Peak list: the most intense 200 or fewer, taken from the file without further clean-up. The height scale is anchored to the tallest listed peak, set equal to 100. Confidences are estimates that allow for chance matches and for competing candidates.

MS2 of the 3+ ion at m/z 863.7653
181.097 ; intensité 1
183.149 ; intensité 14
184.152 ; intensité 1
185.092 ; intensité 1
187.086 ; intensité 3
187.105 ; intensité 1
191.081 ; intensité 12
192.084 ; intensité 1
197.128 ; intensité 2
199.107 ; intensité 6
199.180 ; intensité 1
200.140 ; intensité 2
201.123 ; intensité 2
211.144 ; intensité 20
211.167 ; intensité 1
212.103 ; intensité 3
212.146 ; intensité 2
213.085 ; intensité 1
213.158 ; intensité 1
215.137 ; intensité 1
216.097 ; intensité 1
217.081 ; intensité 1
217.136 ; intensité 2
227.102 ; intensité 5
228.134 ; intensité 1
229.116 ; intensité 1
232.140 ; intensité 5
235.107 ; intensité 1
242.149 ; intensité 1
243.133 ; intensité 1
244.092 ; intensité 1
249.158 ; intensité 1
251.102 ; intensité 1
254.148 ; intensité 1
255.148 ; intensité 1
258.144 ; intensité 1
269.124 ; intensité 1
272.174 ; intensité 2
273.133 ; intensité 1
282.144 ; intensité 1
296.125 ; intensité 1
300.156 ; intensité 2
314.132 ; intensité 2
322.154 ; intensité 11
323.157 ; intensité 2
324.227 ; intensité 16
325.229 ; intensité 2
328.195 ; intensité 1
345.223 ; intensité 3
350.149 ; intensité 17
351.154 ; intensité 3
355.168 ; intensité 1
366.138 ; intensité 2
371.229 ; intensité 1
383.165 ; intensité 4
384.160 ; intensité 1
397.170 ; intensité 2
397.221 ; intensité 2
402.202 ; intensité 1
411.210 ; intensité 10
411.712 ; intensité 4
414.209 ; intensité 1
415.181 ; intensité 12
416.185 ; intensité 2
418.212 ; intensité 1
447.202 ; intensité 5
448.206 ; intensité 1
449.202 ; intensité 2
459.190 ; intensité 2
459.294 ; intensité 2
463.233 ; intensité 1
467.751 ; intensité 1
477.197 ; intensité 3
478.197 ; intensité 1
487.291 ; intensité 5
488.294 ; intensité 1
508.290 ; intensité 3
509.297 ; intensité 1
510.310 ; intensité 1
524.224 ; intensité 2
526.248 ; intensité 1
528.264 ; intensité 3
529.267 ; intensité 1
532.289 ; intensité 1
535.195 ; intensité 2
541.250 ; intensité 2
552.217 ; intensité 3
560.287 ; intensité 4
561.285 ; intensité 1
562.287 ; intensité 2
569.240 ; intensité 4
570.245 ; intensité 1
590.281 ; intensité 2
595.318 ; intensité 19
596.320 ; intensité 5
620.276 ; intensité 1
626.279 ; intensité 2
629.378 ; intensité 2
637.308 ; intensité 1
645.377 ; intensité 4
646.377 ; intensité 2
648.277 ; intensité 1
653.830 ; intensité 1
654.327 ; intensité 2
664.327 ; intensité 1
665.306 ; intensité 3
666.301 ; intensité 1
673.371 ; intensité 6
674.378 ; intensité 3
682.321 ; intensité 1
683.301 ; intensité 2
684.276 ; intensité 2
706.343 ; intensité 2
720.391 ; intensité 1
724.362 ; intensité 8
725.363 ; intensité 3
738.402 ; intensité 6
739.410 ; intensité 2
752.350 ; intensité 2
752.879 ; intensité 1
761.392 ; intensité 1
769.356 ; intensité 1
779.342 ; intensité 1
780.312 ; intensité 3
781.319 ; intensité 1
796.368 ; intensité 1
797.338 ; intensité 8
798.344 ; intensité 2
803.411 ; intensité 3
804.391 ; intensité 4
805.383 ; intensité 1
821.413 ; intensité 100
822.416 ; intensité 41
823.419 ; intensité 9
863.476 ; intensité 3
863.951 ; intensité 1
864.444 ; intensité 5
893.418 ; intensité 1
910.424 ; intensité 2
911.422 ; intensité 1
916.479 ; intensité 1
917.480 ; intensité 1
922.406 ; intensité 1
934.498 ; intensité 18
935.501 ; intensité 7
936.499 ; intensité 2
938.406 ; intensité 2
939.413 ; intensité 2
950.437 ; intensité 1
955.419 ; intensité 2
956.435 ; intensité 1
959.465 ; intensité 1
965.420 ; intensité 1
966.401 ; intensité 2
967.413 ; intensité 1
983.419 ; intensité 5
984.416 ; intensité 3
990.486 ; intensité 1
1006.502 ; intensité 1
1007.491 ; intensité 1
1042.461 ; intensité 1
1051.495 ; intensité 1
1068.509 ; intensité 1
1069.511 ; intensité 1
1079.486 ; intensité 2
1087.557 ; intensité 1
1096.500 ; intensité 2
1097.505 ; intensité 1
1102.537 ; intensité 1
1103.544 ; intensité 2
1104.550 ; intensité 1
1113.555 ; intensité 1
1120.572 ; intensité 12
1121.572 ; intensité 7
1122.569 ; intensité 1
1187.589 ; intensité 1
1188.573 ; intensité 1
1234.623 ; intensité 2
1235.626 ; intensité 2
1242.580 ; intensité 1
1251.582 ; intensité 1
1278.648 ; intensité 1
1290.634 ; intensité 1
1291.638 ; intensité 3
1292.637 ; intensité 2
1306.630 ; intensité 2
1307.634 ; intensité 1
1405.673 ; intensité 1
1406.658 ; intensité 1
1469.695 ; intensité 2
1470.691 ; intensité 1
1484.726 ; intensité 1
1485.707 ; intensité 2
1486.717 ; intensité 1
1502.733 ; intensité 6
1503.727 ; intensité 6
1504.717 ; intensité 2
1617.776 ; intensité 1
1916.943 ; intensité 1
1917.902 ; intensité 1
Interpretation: YWPILPTTDPNGNWLPESYIGR, 0.50; else YWPIIPTTDPNGNWLPESYIGR, 0.50
These differ only by I and L, which have the same mass.
Precursor neutral mass: 2588.274 Da
What each peak is for the first candidate: 232.140 [y2 +GR], 345.223 [y3 +I], 508.290 [y4 +Y], 595.318 [y5 +S], 724.362 [y6 +E], 821.413 [y7 +P], 411.210 [y7++], 934.498 [y8 +L], 467.751 [y8++], 1120.572 [y9 +W], 1234.623 [y10 +N], 1291.638 [y11 +G], 1405.673 [y12 +N], 1502.733 [y13 +P], 1617.776 [y14 +D], 910.424 [y16++ +TT], 350.149 [b2 +YW], 447.202 [b3 +P], 560.287 [b4 +I], 673.371 [b5 +L], 1469.695 [b13], 328.195 [y3-NH3], 706.343 [y6-H2O], 803.411 [y7-H2O], 804.391 [y7-NH3], 402.202 [y7-H2O++], 916.479 [y8-H2O], 917.480 [y8-NH3], 1103.544 [y9-NH3], 1484.726 [y13-H2O], 1485.707 [y13-NH3], 950.437 [y17-NH3++], 1006.502 [y18-H2O++], 322.154 [a2], 532.289 [a4], 645.377 [a5], 181.097 [int(PT-H2O)], 183.149 [int(PI-CO)], 185.092 [int(DP-CO)], 199.107 [int(PT)], 211.144 [int(PI)], 212.103 [int(PN)], 213.085 [int(DP)], 217.081 [int(TD)], 227.102 [int(PE)], 251.102 [int(SY)], 269.124 [int(PNG)], 282.144 [int(PTT-H2O)], 296.125 [int(TDP-H2O)], 300.156 [int(PTT)], 314.132 [int(TDP)], 324.227 [int(PIL)], 383.165 [int(PNGN)], 397.221 [int(WPI)], 414.209 [int(NWL)], 415.181 [int(PTTD)], 477.197 [int(PESY)], 510.310 [int(WPIL)], 590.281 [int(PESYI)], 626.279 [int(PTTDPN)], 184.152 [int(PI-CO) iso1], 212.146 [int(PI) iso1], 323.157 [a2 iso1], 325.229 [int(PIL) iso1], 351.154 [b2 iso1], 411.712 [y7++ iso1], 416.185 [int(PTTD) iso1], 448.206 [b3 iso1], 478.197 [int(PESY) iso1], 509.297 [y4 iso1], 561.285 [b4 iso1], 596.320 [y5 iso1], 646.377 [a5 iso1], 674.378 [b5 iso1], 725.363 [y6 iso1], 822.416 [y7 iso1], 823.419 [y7 iso2], 935.501 [y8 iso1], 936.499 [y8 iso2], 1104.550 [y9-NH3 iso1], 1121.572 [y9 iso1], 1122.569 [y9 iso2], 1235.626 [y10 iso1], 1292.637 [y11 iso1], 1470.691 [b13 iso1], 1486.717 [y13-NH3 iso1], 1503.727 [y13 iso1]

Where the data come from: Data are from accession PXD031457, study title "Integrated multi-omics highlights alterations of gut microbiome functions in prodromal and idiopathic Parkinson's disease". Proteolysis was carried out with trypsin. The experiment used Q Exactive HF as its mass spectrometer.